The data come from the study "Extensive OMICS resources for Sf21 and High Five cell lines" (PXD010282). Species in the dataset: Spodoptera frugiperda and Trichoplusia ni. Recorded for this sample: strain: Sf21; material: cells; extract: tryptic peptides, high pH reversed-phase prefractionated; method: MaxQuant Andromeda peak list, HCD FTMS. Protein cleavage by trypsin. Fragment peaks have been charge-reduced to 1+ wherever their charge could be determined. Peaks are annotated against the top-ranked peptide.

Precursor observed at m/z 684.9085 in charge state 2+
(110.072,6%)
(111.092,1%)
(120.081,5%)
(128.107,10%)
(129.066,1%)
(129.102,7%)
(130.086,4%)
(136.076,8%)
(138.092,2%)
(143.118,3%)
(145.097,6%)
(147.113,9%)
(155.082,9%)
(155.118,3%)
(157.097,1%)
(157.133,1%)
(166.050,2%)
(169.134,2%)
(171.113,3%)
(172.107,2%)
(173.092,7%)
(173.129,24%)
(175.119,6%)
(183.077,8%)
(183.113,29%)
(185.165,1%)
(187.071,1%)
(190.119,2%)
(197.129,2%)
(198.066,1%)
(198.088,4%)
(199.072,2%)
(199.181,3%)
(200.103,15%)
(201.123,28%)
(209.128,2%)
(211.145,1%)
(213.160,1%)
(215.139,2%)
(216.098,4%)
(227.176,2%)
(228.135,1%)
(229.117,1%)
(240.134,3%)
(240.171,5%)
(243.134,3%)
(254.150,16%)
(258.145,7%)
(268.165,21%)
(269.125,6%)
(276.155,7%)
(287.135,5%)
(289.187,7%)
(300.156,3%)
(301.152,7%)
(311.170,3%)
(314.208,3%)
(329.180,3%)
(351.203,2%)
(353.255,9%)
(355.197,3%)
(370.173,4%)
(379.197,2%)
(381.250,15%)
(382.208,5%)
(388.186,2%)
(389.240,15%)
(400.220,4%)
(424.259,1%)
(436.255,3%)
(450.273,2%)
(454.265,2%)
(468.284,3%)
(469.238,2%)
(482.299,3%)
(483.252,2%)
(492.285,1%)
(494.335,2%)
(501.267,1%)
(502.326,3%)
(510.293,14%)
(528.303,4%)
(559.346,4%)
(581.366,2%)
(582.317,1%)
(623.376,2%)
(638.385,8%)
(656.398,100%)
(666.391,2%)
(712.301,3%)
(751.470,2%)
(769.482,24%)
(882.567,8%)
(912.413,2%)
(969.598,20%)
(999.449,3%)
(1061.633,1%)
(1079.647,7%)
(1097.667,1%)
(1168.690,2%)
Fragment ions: 129.102 y1-H2O, 130.086 y1-NH3, 143.118 internal GI-CO, 145.097 internal TA-CO, 147.113 y1, 155.082 internal PG, 171.113 internal GI, 172.107 internal AQ-CO, 173.092 internal TA, 173.129 a2, 183.113 b2-H2O, 198.088 internal QS-H2O, 199.181 internal II-CO, 200.103 internal AQ, 201.123 b2, 211.145 internal IP, 215.139 internal LE-CO, 216.098 internal QS, 227.176 internal II, 243.134 internal LE, 254.150 b3-H2O, 258.145 y2-H2O, 268.165 internal IPG, 269.125 internal AQS-H2O, 276.155 y2, 287.135 internal AQS, 301.152 internal TAQ, 311.170 internal QSI-H2O, 314.208 internal SII, 329.180 internal QSI, 381.250 internal IIPG, 382.208 b4-H2O, 388.186 internal TAQS, 389.240 y3, 400.220 b4, 469.238 b5-H2O, 502.326 y4, 510.293 internal PGILE, 559.346 y5, 638.385 y6-H2O, 656.398 y6, 751.470 y7-H2O, 769.482 y7, 882.567 y8, 969.598 y9, 1079.647 y10-H2O, 1097.667 y10, 1168.690 y11
Top candidate: VTAQSIIPGILEK
Confidence: 99%
PTMs: none; Calculated monoisotopic mass: 1367.8024 Da; Precursor error: +0.0 ppm; Explained intensity: 76%; Bond coverage: 11 of 12; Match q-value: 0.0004; Neutral mass: 1367.802 Da